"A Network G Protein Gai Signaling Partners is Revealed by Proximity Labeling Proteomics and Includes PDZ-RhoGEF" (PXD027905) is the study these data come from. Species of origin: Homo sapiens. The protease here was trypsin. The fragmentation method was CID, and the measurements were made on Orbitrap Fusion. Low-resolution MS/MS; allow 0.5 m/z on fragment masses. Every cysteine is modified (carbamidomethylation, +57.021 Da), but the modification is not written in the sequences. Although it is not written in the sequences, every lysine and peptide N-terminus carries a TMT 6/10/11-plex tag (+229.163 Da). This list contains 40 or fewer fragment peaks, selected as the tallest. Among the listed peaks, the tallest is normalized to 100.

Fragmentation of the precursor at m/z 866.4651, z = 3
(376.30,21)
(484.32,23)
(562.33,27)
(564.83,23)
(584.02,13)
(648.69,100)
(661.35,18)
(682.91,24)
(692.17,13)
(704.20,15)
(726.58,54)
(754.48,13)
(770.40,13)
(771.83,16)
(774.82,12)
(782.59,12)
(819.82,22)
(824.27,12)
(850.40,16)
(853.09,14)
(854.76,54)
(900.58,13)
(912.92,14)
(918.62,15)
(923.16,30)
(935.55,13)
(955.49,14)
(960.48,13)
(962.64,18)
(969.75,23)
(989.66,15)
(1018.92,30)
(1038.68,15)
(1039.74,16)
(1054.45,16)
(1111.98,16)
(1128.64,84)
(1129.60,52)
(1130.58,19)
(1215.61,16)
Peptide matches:
#1 VINIINAAQESSPMPVTEALDR	0.90
Formula: C109[13C]4H190N29[15N]O37S | Calculated monoisotopic mass: 2596.3733 Da | Intensity explained: 44% | Cleavages seen: 7 of 21 | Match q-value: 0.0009 | Source protein: High affinity cAMP-specific and IBMX-insensitive 3',5'-cyclic phosphodiesterase 8A (PDE8A, O60658) | Location: 396-417 | Protein's organism: Homo sapiens | Neutral mass: 2596.373 Da | Stretches of unproven order: V1-I5, N6-A8, Q9-E10, P13-M14, P15-V16, T17-R22
Assigned peaks:
m/z 564.83: y10++
m/z 648.69: b10++
m/z 682.91: b11-H2O++
m/z 692.17: b11++
m/z 704.20: y6
m/z 726.58: b12-H2O++
m/z 782.59: b5
m/z 900.58: y8
m/z 1038.68: b8
m/z 1128.64: y10
m/z 1129.60: y10 isotope
m/z 1215.61: y11